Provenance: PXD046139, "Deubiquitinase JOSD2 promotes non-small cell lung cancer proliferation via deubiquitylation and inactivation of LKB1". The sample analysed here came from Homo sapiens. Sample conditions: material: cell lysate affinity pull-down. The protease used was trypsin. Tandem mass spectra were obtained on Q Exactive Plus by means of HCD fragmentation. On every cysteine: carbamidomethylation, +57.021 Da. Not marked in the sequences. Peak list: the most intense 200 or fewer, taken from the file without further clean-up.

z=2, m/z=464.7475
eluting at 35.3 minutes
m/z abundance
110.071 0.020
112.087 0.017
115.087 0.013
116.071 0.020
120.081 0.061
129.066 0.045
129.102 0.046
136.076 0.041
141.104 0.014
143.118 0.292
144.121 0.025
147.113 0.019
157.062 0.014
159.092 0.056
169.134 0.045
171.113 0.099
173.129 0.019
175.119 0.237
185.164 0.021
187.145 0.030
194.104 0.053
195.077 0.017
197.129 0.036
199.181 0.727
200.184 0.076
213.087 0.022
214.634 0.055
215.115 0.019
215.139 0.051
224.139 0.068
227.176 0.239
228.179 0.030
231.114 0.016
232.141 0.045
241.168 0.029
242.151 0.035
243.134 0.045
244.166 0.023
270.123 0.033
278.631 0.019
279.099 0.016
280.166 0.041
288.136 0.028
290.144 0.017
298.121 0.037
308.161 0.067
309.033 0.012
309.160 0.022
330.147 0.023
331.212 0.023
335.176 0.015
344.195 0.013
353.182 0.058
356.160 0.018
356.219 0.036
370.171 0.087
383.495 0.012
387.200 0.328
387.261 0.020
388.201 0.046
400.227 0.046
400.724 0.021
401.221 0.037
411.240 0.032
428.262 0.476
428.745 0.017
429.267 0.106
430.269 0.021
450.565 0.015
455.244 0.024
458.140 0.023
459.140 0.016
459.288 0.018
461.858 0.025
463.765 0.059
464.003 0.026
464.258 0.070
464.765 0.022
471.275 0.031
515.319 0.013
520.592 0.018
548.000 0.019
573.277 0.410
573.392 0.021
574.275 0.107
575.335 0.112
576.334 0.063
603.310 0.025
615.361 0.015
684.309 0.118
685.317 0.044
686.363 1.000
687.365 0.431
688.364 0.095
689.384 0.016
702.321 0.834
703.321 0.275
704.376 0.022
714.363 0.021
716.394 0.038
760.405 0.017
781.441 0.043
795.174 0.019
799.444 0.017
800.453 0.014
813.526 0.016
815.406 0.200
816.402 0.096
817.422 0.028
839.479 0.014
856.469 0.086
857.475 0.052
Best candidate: LLEWPDR
Certainty: 99%
Modified residues: none; Molecular formula: C43H65N11O12; Mass error: -1.0 ppm; Backbone bonds with an ion: 6 of 6; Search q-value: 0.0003; Precursor neutral mass: 927.480 Da; Residues the ladder does not order: none
Ion assignments:
ion	m/z
y5	702.321
a2	199.181
y4	573.277
y3	387.200
y5 isotope	703.321
b2	227.176
y1	175.119
y6	815.406
y5-H2O	684.309
y6 isotope	816.402
y3-NH3	370.171
a2 isotope	200.184
imm(W)	159.092
int. LE-CO	215.139
y3 isotope	388.201
int. LE	243.134
y5-H2O isotope	685.317
b3	356.219
b2 isotope	228.179
int. PD	213.087
y4-NH3++	278.631
y2	290.144
imm(R-NH3)	112.087